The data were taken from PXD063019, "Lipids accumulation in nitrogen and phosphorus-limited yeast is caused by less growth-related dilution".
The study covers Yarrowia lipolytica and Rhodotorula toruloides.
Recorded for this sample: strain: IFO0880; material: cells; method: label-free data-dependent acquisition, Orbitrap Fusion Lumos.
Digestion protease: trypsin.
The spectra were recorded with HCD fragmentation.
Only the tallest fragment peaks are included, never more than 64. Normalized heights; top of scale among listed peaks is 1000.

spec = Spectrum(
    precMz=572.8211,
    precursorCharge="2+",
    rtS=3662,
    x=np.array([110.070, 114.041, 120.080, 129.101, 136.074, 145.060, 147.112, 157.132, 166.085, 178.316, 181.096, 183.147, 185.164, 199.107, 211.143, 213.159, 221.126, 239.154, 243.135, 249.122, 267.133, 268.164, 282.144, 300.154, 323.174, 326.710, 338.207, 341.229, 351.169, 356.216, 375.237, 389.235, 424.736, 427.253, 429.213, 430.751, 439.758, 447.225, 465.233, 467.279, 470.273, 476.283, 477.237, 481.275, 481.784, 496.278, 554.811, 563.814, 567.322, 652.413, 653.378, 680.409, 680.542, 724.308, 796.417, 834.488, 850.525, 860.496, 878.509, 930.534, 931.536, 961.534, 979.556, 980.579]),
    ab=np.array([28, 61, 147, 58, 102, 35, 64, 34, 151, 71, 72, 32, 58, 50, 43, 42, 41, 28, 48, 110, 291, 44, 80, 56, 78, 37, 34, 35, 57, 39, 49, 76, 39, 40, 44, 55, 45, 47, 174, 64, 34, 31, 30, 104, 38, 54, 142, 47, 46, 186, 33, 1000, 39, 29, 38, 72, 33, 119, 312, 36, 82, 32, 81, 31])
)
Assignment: ALREPLPTTF (almost certain, 99%)
Mods: none | Measured neutral mass: 1143.628 Da | Peptide ends: one end was not made by the enzyme | Order not fixed by the main ion series: A1-R3
Matched peaks: 680.41 b6, 878.51 b8, 267.13 y2, 652.41 a6, 465.23 y4, 166.09 y1, 120.08 imm F, 860.50 b8-H2O, 249.12 y2-H2O, 481.28 b9-H2O++, 979.56 b9, 282.14 internal-PTT-H2O, 389.24 b7++, 181.10 internal-PT-H2O, 300.15 internal-PTT, 430.75 b8-H2O++, 199.11 internal-PT, 447.23 y4-H2O, 563.81 parent-H2O++, 567.32 b5, 439.76 b8++, 211.14 internal-PL, 341.23 b3, 157.13 a2, 470.27 b4, 183.15 internal-PL-CO, 961.53 b9-H2O